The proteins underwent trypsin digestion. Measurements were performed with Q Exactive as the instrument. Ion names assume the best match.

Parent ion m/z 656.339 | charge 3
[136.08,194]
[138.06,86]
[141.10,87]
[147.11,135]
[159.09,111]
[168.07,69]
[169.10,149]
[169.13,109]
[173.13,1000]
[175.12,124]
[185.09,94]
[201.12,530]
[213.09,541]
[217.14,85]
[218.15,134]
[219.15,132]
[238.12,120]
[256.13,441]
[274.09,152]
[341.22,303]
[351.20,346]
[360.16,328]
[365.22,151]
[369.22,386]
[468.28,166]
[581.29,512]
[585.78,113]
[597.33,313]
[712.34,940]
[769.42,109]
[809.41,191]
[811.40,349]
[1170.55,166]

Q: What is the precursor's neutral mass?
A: The calculation (m/z − 1.00728) × 3 returns 1965.995 Da.

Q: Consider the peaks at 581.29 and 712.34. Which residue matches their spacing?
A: Peak-to-peak difference 131.05; matches methionine (M), residue mass 131.04.

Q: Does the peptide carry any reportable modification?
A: Modifications to report: none.

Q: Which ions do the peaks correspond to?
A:
173.13: a2
712.34: y6
213.09: internal PD
201.12: b2
581.29: y5
256.13: internal PAS
369.22: b4
811.40: y7
351.20: b4-H2O
360.16: internal PDF
597.33: internal PASLVE
341.22: a4
468.28: internal PASLV
1170.55: y10
365.22: y3
169.10: internal PA
147.11: y1
218.15: y2
238.12: internal PAS-H2O
585.78: y10²⁺
185.09: internal PD-CO
141.10: internal PA-CO

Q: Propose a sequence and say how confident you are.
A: SLPASLVEPDFVMTDFAK - 0.99

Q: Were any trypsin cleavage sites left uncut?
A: None.

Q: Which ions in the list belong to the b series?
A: b2 and b4.